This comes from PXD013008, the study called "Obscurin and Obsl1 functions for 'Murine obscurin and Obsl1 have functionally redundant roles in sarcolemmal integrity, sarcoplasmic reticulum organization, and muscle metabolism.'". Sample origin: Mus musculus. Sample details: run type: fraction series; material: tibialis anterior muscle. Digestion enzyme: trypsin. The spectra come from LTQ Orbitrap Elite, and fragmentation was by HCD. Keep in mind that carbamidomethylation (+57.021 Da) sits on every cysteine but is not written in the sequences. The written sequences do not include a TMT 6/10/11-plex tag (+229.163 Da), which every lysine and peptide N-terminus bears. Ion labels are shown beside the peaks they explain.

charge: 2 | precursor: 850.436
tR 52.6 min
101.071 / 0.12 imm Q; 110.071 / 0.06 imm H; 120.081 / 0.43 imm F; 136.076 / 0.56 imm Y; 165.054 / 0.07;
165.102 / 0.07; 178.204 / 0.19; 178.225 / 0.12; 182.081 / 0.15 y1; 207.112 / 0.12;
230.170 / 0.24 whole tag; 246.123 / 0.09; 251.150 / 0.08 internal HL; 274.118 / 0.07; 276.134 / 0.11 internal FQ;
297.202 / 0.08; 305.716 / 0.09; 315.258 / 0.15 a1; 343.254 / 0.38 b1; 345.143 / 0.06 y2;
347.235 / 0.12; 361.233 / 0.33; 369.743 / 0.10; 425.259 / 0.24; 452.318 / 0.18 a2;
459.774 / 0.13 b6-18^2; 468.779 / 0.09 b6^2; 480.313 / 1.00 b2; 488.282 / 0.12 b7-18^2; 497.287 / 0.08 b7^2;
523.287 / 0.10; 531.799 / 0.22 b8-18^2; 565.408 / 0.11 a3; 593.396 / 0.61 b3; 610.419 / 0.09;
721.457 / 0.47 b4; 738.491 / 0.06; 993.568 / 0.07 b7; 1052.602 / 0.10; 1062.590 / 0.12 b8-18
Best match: LHLQQSGSFQYY 0.99
Modifications: only the fixed ones
Molecular formula: C76[13C]4H115N18[15N]O22
Theoretical neutral mass: 1698.8569 Da
Intensity explained: 73%
Cleavages seen: 8 of 11
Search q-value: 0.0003
Protein match: Glycogen debranching enzyme (Agl, F8VPN4)
Location: 83-94
Peptide ends: one end was not made by the enzyme
Residues whose order the peaks leave open: Q5-S6, S8-Q10